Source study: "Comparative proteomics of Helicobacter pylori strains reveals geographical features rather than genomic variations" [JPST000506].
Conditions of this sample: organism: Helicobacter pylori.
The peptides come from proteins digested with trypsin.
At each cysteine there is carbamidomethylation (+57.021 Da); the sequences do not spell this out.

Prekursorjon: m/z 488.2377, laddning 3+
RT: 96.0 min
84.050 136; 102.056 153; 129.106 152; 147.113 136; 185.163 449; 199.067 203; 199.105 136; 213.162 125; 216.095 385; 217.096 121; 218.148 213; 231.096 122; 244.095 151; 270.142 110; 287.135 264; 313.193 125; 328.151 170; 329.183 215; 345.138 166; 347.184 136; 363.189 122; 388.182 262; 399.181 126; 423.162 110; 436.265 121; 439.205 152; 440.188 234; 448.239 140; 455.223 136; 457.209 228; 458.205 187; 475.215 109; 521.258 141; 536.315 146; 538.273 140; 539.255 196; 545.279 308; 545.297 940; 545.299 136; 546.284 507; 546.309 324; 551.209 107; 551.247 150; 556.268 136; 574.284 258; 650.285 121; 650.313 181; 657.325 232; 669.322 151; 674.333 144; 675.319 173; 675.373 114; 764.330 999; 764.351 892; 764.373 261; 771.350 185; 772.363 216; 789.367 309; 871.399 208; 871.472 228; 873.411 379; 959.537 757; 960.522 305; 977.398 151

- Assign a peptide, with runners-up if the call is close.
  SQATSVTNEPTEAK
Confidence: very strong

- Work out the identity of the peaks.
  545.297 [y5] | 546.284 [a6] | 216.095 [b2] | 789.367 [b8] | 287.135 [b3] | 388.182 [b4] | 574.284 [b6] | 657.325 [b7-H2O] | 457.209 [b5-H2O] | 329.183 [y3-H2O] | 218.148 [y2] | 871.399 [y8-H2O] | 771.350 [b8-H2O] | 675.319 [b7] | 328.151 [internal-EPT] | 345.138 [internal-TNE] | 102.056 [E immonium] | 674.333 [y6] | 448.239 [y4] | 538.273 [y10^2] | 147.113 [y1] | 556.268 [b6-H2O] | 475.215 [b5]